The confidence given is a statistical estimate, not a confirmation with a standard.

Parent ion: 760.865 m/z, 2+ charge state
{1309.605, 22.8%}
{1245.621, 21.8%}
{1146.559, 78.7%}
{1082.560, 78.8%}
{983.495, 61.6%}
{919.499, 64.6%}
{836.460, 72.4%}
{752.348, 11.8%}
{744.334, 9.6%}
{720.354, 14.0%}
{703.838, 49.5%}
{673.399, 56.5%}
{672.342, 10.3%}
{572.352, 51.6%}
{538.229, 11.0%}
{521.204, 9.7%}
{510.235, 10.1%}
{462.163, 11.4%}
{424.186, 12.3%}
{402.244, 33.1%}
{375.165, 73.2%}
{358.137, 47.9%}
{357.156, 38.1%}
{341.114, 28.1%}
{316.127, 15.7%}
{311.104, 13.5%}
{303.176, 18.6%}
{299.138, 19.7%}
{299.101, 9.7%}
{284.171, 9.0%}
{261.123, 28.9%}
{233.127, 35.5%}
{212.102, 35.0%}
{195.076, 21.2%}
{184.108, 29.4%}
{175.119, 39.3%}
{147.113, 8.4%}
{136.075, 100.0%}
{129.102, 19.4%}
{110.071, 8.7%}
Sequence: NPYYM(+15.99)YTGIVQR - 0.99
Bonds covered: 10 of 11
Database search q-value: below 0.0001
Precursor neutral mass: 1519.715 Da
Stretches of unproven order: G8-I9
Ions assigned:
imm. Y 136.075
y1 175.119
a2 184.108
b2-NH3 195.076
b2 212.102
internal-PY-CO 233.127
internal-PY 261.123
y2 303.176
internal-YM(+15.99) 311.104
b3-H2O 357.156
b3-NH3 358.137
b3 375.165
y3 402.244
internal-PYY 424.186
a4 510.235
b4-NH3 521.204
b4 538.229
y5 572.352
y6 673.399
y11²⁺ 703.838
precursor-NH3²⁺ 752.348
y7 836.460
y8-CH4SO 919.499
y8 983.495
y9-CH4SO 1082.560
y9 1146.559
y10-CH4SO 1245.621

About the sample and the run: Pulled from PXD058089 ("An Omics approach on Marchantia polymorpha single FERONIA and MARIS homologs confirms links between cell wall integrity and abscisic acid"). Organism of origin: Marchantia polymorpha. The sample: run type: fraction series; material: thallus with rhizoids; pooled conditions: Tak-1, Tak-2, Mpfer-1, Mpmri-1; extract: strong cation exchange fractionation; fraction: SCX fraction 8. Digest: trypsin. Fragment spectra were generated by HCD and measured on Q Exactive Plus.